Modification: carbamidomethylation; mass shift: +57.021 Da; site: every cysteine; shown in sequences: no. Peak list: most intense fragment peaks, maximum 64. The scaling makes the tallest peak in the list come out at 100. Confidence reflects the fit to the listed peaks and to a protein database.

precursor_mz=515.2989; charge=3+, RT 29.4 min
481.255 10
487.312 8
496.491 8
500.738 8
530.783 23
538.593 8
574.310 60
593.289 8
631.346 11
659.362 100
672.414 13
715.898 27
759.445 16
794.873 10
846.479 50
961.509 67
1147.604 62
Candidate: IIGISVDSSGKQALR - 0.99
PTMs: none; Elemental formula: C66H118N20O22; Share of listed intensity explained: 88%; Bonds covered: 8 of 14
Marked peaks: 481.26: y9++; 530.78: y10++; 574.31: y11++; 659.36: y13++; 672.41: y6+; 715.90: y14++; 759.45: y7+; 846.48: y8+; 961.51: y9+; 1147.60: y11+

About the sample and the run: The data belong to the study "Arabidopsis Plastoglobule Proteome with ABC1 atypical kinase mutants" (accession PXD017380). Sample origin: Arabidopsis thaliana. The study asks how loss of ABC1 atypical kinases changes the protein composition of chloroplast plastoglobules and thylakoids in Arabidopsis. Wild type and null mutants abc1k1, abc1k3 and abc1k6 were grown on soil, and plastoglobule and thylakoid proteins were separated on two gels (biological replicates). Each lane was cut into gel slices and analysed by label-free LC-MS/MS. Conditions of this sample: strain: Col-0; time: 2.5 weeks growth; medium: soil, 16 hour photoperiod. The peptides come from proteins digested with trypsin. Data acquired on Q Exactive.